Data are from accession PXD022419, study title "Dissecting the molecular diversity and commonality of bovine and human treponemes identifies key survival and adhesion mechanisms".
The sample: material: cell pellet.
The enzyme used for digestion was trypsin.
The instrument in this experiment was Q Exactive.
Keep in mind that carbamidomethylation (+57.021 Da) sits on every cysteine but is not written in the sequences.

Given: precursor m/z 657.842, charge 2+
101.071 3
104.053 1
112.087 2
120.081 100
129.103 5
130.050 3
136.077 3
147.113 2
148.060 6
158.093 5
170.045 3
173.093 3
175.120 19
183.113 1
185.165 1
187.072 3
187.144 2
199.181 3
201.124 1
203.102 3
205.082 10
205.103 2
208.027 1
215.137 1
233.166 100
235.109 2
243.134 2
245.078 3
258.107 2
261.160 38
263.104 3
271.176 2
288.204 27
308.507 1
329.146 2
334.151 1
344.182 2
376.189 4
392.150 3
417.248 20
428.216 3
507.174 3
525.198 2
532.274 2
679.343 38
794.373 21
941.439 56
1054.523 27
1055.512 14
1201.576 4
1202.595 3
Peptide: LFIFDFDEIR
Assignment confidence: 99%
Close rivals: none close
Mods: none
Molecular formula: C64H91N13O17
Explained intensity: 84%
Bonds covered: 8 of 9
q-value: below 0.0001
Measured neutral mass: 1313.669 Da
Order taken from the database: L1-F2
Fragment ions:
175.120 → y1
288.204 → y2
417.248 → y3
532.274 → y4
679.343 → y5
794.373 → y6
941.439 → y7
1054.523 → y8
261.160 → b2
158.093 → y1-NH3
271.176 → y2-NH3
233.166 → a2
235.109 → int FD-CO
243.134 → int EI
245.078 → int DE
263.104 → int FD
376.189 → int IFD
392.150 → int FDE
507.174 → int DFDE
525.198 → int FDFD
112.087 → R-NH3 immonium
120.081 → F immonium